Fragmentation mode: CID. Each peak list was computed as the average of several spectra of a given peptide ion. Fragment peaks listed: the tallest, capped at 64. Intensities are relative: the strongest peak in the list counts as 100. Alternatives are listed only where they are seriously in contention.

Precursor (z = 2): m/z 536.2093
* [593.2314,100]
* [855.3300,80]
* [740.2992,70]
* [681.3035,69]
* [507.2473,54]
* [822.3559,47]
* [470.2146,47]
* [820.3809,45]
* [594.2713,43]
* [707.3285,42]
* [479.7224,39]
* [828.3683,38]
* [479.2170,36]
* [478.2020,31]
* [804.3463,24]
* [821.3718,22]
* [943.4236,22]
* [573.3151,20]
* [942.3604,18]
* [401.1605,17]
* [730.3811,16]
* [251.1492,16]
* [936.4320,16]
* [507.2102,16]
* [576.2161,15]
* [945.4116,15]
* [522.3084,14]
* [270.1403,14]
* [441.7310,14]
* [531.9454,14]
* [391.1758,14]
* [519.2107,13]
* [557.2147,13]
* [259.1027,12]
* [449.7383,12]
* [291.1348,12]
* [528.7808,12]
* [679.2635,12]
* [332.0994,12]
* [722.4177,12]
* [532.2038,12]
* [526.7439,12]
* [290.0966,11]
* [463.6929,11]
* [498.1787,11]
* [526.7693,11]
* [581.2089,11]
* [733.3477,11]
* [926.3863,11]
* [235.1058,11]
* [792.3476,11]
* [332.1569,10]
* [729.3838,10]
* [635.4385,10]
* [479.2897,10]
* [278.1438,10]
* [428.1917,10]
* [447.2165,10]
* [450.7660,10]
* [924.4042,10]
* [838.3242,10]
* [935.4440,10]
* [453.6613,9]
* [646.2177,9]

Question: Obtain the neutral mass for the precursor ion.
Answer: Neutral mass: 1070.404 Da; formula: (m/z − 1.00728) × 2.

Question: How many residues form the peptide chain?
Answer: Length: 9 residues.

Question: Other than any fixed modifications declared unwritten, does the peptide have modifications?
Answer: Negative.

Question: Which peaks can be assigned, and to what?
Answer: 391.1758: y3 +DEK, 478.2020: y4 +S, 593.2314: y5 +D, 740.2992: y6 +F, 855.3300: y7 +D, 942.3604: y8 +S, 332.0994: b3 +ESD, 576.2161: y5-NH3, 838.3242: y7-NH3

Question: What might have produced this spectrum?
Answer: ESDFDSDEK
Estimated probability: 0.99

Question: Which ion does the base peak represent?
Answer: That peak, m/z 593.2314, is y5: the last 5 residues (DSDEK), charge 1+.

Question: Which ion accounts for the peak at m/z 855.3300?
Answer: The signal at m/z 855.3300 is annotated y7: the last 7 residues (DFDSDEK), charge 1+.